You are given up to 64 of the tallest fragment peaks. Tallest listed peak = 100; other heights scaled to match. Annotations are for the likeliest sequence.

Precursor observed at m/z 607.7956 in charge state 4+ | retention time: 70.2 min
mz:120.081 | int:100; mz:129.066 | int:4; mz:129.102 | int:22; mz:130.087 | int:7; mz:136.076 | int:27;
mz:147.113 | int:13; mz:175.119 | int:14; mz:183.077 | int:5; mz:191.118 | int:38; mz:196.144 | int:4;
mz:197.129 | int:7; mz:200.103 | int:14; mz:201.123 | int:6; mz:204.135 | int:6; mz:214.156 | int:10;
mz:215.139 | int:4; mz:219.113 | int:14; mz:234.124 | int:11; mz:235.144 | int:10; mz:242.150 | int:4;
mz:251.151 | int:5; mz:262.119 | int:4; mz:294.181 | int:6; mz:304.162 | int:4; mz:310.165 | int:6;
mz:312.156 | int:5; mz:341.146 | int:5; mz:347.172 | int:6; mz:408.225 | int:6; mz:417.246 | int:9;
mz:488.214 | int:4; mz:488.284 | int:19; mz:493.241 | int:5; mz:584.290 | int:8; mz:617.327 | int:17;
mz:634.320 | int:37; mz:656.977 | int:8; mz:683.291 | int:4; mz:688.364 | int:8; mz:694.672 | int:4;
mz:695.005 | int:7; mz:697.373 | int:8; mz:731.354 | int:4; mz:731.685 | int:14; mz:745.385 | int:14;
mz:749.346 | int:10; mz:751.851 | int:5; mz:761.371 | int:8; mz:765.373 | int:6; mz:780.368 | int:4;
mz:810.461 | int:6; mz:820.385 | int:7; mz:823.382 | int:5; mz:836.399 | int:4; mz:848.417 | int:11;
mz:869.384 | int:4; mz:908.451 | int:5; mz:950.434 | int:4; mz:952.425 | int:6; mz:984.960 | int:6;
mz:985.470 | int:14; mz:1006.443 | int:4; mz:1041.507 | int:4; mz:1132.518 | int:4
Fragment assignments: 147.113 [y_1]; 294.181 [y_2]; 408.225 [y_3]; 634.320 [y_5]; 749.346 [y_6]; 848.417 [y_7]; 985.470 [y_8]; 493.241 [y_8²⁺]; 219.113 [b_2]; 129.102 [y_1-H2O]; 130.087 [y_1-NH3]; 1132.518 [b_19-H2O²⁺]; 191.118 [a_2]; 201.123 [internal LS]; 234.124 [internal NF-CO]; 251.151 [internal LH]; 262.119 [internal NF]; 312.156 [internal VDP]; 341.146 [internal PEN]; 488.214 [internal PENF]; 120.081 [imm(F)]
Sequence: FAQ(deam)LSELHC(cam)DKLHVDPENFK
ID confidence: more likely than not, 75%
Close rivals: FAQLSELHC(cam)DKLHVDPENFK with an M+1 precursor (less likely, 15%)
Measured neutral mass: 2427.153 Da

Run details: Organism of origin: Homo sapiens. Sample conditions: clinical group: histologically normal; time: fetal; material: liver; extract: basic reversed-phase peptide fractionation; method: basic reversed-phase fractionation, LTQ Orbitrap Elite; fraction: 11. For these spectra the fragmentation method was HCD.